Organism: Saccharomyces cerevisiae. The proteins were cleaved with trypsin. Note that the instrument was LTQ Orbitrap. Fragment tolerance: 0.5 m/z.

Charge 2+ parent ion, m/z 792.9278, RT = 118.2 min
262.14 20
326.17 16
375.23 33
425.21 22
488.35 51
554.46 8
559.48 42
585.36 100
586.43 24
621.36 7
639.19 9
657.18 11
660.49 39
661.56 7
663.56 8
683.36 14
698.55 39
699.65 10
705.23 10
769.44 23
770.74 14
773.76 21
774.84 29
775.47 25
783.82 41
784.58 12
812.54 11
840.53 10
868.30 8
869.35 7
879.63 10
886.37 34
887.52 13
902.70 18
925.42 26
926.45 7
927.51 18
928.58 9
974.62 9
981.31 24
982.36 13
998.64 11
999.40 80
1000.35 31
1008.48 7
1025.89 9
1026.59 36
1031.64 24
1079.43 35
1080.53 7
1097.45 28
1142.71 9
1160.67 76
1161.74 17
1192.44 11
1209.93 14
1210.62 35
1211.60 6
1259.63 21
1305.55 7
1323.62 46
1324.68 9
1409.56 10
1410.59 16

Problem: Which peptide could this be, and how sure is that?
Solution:
1) DPLVEEELTALLSR 0.99

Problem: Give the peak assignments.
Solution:
262.14,y2
326.17,b3
375.23,y3
425.21,b4
488.35,y4
554.46,b5
559.48,y5
621.36,y11-H2O^2
660.49,y6
661.56,y6 M+1
683.36,b6
773.76,y7
783.82,precursor-H2O^2
812.54,b7
902.70,y8
925.42,b8
926.45,b8 M+1
1008.48,b9-H2O
1026.59,b9
1031.64,y9
1097.45,b10
1142.71,y10-H2O
1160.67,y10
1161.74,y10 M+1
1210.62,b11
1211.60,b11 M+1
1259.63,y11
1305.55,b12-H2O
1323.62,b12
1324.68,b12 M+1
1410.59,b13

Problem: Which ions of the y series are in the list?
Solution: y2, y3, y4, y5, y6, y7, y8, y9, y10 and y11.

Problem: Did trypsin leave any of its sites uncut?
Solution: Missed sites: 0.